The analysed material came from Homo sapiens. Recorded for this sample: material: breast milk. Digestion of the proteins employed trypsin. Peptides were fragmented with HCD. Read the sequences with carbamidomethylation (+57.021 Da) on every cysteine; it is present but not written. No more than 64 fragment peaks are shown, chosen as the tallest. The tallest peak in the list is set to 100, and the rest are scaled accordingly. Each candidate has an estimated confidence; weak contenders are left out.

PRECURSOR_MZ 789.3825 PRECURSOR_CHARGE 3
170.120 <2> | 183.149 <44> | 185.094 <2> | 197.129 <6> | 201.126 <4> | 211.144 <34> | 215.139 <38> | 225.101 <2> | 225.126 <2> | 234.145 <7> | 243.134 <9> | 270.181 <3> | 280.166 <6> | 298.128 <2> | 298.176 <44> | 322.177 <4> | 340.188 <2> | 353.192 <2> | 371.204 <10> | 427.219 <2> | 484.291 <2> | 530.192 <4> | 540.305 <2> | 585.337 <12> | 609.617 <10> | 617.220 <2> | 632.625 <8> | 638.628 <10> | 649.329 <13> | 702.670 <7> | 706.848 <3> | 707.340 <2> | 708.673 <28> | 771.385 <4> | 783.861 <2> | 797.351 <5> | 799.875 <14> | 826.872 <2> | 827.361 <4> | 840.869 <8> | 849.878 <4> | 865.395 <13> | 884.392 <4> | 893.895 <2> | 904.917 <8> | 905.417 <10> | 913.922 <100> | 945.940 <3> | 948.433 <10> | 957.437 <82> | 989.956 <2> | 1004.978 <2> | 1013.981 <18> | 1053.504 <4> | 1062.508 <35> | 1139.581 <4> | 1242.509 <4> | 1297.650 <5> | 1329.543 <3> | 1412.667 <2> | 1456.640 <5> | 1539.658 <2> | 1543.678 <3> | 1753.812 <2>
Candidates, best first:
1. EIPLSPMGEDSAPRDADTLHSK: very high, 99%
Molecular formula: C99H160N28O37S
Calculated mass: 2365.1220 Da
Precursor error: +1.6 ppm
Share of listed intensity explained: 84%
Species: Homo sapiens
Peaks accounted for: y2 +SK (234.145), y3 +H (371.204), y4 +L (484.291), y5 +T (585.337), y10 (1139.581), y12 +SA (1297.650), y12(2+) (649.329), y13 +D (1412.667), y13(2+) (706.848), y15(2+) +GE (799.875), y16(2+) +M (865.395), y17(2+) +P (913.922), y18(2+) +S (957.437), y19(2+) +L (1013.981), y20(2+) +P (1062.508), y20(3+) (708.673), b2 +EI (243.134), b3 +P (340.188), b5 +LS (540.305), y3-H2O (353.192), y17-H2O(2+) (904.917), y17-NH3(2+) (905.417), y18-H2O(2+) (948.433), y19-H2O(2+) (1004.978), y20-H2O(2+) (1053.504), b2-H2O (225.126), b3-H2O (322.177), b19-NH3(2+) (989.956), a2 (215.139), internal IP-CO (183.149), internal SP (185.094), internal LS (201.126), internal IP (211.144), internal HS (225.101), internal PLS-H2O (280.166), internal PLS (298.176), internal PMGED (530.192), internal PMGEDS (617.220)